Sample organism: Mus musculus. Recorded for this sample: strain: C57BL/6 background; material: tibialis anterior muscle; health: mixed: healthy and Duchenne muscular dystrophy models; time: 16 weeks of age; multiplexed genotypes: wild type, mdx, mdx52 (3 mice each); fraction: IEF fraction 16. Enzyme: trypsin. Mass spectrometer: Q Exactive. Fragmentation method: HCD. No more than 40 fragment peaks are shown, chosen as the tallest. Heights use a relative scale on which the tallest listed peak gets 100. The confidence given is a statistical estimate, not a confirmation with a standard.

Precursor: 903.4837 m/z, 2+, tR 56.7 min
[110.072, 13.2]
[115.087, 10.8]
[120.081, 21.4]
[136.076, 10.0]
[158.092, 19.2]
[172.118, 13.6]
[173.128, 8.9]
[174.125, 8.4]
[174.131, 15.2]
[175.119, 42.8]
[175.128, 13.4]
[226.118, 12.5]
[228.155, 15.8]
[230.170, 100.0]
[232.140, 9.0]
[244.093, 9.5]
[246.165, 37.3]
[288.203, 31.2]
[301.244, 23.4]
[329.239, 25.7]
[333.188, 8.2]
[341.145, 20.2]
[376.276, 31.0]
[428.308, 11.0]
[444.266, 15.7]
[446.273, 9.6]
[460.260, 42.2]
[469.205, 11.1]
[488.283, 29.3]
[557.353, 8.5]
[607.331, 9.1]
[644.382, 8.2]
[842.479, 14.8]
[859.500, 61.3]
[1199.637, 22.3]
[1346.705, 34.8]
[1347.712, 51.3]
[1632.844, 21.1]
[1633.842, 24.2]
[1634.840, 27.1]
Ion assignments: -
Best hit: unidentified